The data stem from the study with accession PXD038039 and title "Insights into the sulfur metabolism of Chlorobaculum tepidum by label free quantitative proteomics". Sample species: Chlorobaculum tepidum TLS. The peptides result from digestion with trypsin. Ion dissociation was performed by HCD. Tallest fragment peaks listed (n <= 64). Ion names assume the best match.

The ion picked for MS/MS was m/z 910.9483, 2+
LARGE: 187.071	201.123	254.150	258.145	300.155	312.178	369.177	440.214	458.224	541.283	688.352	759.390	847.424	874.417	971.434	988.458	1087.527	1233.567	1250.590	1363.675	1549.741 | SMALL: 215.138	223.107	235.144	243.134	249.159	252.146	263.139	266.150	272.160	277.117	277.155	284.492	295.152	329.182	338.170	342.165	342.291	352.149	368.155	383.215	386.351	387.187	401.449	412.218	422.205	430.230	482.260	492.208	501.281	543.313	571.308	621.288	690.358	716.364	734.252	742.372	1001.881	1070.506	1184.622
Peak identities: 1250.59 y11; 988.46 y9; 759.39 y7; 1087.53 y10; 300.16 int. LGE; 1363.68 y12; 541.28 y5; 688.35 y6; 874.42 y8; 458.22 b5; 254.15 b3-H2O; 187.07 int. GE; 440.21 b5-H2O; 312.18 y2; 971.43 y9-NH3; 1549.74 y14; 1233.57 y11-NH3; 201.12 int. SL; 258.15 int. SLG; 387.19 int. SLGE; 383.22 y3; 430.23 a5; 329.18 b4; 272.16 b3; 1070.51 y10-NH3; 243.13 int. EI; 543.31 a6; 277.16 int. IY; 235.14 int. YV-CO; 492.21 int. YVND; 571.31 b6; 215.14 int. EI-CO; 263.14 int. YV; 249.16 int. IY-CO; 716.36 b7-H2O; 295.15 y2-NH3
Best match: ASLGEIYVNDAFGTAHR
ID confidence: very strong, 99%
Mods: none
Molecular formula: C80H121N23O26
Mass error: -1.8 ppm
Share of listed intensity explained: 82%
From protein: Phosphoglycerate kinase (pgk, Q8KAE1)
Protein positions: 136-152